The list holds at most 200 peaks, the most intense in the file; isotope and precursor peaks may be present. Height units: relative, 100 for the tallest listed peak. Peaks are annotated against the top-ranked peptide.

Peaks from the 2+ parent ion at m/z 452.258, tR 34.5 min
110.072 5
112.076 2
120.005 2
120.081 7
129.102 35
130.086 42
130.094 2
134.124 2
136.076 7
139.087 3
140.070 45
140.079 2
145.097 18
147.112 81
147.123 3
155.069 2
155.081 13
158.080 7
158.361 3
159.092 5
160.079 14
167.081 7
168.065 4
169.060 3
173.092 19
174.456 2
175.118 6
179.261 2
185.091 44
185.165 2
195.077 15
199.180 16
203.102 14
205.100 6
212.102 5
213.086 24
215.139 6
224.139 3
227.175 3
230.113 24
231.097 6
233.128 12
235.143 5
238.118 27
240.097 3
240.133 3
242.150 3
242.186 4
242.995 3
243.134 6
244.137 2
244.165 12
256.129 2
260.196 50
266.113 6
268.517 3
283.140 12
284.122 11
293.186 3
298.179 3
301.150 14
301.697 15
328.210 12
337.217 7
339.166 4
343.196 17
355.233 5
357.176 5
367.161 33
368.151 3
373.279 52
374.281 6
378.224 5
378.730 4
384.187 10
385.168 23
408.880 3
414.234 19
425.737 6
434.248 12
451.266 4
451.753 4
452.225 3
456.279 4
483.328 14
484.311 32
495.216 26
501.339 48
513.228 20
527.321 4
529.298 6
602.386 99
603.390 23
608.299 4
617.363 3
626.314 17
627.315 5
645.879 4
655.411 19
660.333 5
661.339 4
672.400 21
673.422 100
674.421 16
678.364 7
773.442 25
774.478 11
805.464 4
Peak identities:
- 129.102: y1-H2O
- 130.086: y1-NH3
- 145.097: internal-TA-CO
- 147.112: y1
- 155.081: internal-TA-H2O
- 173.092: internal-TA
- 199.180: internal-LL-CO
- 203.102: a2
- 212.102: internal-TQ-H2O
- 213.086: b2-H2O
- 227.175: internal-LL
- 230.113: internal-TQ
- 231.097: b2
- 242.150: internal-QL
- 242.186: y2-H2O
- 260.196: y2
- 283.140: internal-ATQ-H2O
- 284.122: b3-H2O
- 293.186: y5-NH3++
- 301.150: internal-ATQ
- 301.697: y5++
- 328.210: y6-H2O++
- 337.217: y6++
- 343.196: internal-TQL
- 355.233: internal-QLL
- 373.279: y3
- 374.281: y3 M+1
- 378.730: y7-H2O++
- 385.168: b4-H2O
- 414.234: internal-ATQL
- 456.279: internal-TQLL
- 483.328: y4-H2O
- 484.311: y4-NH3
- 501.339: y4
- 513.228: b5-H2O
- 602.386: y5
- 603.390: y5 M+1
- 626.314: b6-H2O
- 627.315: b6-H2O M+1
- 655.411: y6-H2O
- 673.422: y6
- 674.421: y6 M+1
Candidates, best first:
1. Q(+0.98)TATQLLK | 0.95
Mods: deamidation on Q1; Molecular formula: C39H70N10O14; Monoisotopic mass: 902.5073 Da; Intensity explained: 65%; Backbone bonds with an ion: 6 of 7; Protein: Large ribosomal subunit protein eL8 (RPL7A, P62424); Organism: Homo sapiens; Precursor neutral mass: 902.501 Da; Residues the ladder does not order: Q1-T2

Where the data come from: Species of origin: Homo sapiens. Digested with trypsin. Ions fragmented via HCD.